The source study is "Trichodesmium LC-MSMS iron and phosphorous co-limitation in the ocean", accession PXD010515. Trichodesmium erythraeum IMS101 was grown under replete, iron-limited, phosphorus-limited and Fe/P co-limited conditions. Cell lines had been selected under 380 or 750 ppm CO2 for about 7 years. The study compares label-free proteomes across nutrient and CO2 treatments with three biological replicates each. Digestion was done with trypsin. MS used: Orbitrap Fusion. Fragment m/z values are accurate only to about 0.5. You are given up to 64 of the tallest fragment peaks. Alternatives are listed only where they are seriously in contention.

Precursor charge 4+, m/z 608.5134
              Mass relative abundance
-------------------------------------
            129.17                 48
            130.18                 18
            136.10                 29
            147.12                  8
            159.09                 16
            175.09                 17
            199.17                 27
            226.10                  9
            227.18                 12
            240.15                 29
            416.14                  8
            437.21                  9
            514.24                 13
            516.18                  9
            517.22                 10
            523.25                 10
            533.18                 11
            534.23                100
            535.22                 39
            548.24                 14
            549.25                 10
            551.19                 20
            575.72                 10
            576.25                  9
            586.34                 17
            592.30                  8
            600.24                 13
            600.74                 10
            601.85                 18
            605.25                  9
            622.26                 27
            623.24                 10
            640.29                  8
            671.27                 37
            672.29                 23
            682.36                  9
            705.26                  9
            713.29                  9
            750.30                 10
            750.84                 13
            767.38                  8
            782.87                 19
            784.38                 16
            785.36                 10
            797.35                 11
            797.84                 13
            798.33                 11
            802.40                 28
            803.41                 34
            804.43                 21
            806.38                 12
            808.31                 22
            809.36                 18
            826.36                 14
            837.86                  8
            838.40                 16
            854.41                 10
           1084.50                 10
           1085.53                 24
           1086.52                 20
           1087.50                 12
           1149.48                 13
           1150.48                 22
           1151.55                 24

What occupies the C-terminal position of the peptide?
Arginine, symbol R.

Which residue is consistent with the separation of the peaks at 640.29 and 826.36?
A difference of 186.07 is observed; it matches tryptophan (W), residue mass 186.08.

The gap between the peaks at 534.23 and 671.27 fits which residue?
The observed gap, 137.04, agrees with the residue mass of histidine (H), 137.06.

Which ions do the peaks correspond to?
136.10	immonium Y
159.09	immonium W
175.09	y1
226.10	b2-H2O
437.21	y3
514.24	y8(2+)
516.18	y4-H2O
517.22	y4-NH3
534.23	y4
535.22	y4 13C
551.19	b5-H2O
600.24	y10(2+)
622.26	b6-H2O
623.24	b6-H2O 13C
640.29	b6
671.27	y5
767.38	b13(2+) or y6-NH3
784.38	y6
785.36	y6 13C
803.41	y13(2+)
808.31	b7-H2O
826.36	b7
1151.55	y19(2+)

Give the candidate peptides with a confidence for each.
{"ENTSHAWYNEGDENIHPFDR": 0.99}